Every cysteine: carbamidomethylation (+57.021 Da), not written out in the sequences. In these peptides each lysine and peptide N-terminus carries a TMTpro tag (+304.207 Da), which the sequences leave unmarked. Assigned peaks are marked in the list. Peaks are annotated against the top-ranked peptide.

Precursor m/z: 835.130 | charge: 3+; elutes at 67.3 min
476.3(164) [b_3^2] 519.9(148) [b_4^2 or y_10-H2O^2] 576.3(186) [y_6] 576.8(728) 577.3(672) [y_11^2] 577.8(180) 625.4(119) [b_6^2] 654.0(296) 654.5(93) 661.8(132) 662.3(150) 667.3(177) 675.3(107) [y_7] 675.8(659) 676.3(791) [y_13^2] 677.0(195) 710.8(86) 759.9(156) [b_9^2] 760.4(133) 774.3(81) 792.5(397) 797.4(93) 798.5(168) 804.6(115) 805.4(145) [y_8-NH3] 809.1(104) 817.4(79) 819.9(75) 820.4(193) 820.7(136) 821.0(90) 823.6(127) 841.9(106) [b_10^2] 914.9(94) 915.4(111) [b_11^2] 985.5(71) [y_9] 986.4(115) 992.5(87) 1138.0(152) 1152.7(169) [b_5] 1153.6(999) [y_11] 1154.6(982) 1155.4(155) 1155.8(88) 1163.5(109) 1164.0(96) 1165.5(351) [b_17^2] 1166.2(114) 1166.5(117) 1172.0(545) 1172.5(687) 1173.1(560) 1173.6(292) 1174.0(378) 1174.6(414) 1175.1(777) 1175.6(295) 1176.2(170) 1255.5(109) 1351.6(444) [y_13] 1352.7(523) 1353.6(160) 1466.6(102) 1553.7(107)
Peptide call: KTLSNPTPAYFVAGSADR
Confidence: almost certain, 99%
Other possibilities: none found
Monoisotopic mass: 2502.3728 Da
Share of listed intensity explained: 29%
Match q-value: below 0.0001
Source protein: Heparin binding hemagglutinin HbhA (KY5_3754c, A0A291QAW6)
Residues: 9-26
Protein's organism: Streptomyces formicae
Precursor neutral mass: 2502.368 Da

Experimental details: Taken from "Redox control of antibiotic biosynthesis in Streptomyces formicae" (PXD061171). The origin of the sample is Streptomyces formicae. Sample conditions: material: whole-cell biomass; medium: SFM agar; time: 5 days growth. Protease used: trypsin. Spectra were acquired by CID fragmentation; the instrument was Orbitrap Eclipse. Fragments were measured at unit resolution, so match them within 0.5 m/z.